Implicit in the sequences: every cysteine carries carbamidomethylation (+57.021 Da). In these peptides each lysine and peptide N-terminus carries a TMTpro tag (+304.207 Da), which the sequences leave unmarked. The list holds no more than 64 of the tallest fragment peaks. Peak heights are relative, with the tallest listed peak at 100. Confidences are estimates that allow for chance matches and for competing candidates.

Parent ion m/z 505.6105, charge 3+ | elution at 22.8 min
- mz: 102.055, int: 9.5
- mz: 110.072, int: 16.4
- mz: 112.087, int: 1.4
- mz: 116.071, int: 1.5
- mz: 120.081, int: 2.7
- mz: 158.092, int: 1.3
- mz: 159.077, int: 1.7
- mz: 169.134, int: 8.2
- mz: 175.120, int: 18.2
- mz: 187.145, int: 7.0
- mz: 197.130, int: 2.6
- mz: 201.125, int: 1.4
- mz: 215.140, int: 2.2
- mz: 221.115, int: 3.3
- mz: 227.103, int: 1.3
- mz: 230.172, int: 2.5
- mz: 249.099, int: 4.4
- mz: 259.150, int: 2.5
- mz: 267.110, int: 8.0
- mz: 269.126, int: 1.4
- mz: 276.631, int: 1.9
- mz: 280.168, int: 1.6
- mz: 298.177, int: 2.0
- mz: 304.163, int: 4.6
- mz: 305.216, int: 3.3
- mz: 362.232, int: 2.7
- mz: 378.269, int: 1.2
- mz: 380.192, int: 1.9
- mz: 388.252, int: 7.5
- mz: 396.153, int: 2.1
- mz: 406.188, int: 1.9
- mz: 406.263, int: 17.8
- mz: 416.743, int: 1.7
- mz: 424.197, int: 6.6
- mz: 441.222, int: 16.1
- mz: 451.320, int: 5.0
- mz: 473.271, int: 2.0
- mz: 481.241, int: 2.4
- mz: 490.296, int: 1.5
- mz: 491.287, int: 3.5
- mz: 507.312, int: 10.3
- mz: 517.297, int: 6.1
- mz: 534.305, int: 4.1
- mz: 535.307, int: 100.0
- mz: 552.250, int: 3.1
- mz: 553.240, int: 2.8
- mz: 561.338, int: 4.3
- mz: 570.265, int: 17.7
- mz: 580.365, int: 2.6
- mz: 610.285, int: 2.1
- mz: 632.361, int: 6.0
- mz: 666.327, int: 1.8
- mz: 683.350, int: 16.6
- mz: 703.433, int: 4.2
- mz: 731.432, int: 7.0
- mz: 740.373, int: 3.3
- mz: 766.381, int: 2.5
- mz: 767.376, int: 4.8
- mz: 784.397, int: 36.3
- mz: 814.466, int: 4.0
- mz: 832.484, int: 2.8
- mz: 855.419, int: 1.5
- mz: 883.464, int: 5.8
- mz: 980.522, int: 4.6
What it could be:
1) TEPVTLEHER (firm, 99%)
Modifications: only the fixed ones | Precursor error: +2.3 ppm | Cleavages seen: 9 of 9 | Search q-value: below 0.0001 | Protein match: Lysophosphatidylserine lipase ABHD12 (Abhd12, Q99LR1) | Location: 5-14 | Precursor neutral mass: 1513.810 Da
Ion assignments:
102.06  imm E
110.07  imm H
112.09  imm R-NH3
158.09  y1-NH3
169.13  int. PV-CO
175.12  y1
187.15  int. TL-CO
197.13  int. PV
201.13  int. VT
215.14  int. TL
221.12  y3++
227.10  int. EP
249.10  int. EH-H2O
267.11  int. EH
276.63  y4-H2O++
280.17  int. PVT-H2O
298.18  int. PVT
304.16  y2
305.22  whole tag
378.27  a1
380.19  int. LEH
396.15  int. EHE
406.26  b1
424.20  y3-NH3
441.22  y3
481.24  int. TLEH
507.31  a2
517.30  b2-H2O
535.31  b2
552.25  y4-H2O
553.24  y4-NH3
570.27  y4
632.36  b3
666.33  y5-NH3
683.35  y5
703.43  a4
731.43  b4
766.38  y6-H2O
767.38  y6-NH3
784.40  y6
814.47  b5-H2O
832.48  b5
883.46  y7
980.52  y8

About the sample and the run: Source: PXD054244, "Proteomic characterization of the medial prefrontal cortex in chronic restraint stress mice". Organism(s): Mus musculus. Experimental condition: material: medial prefrontal cortex. Enzyme used for proteolysis: trypsin. The spectra were recorded on Orbitrap Fusion Lumos.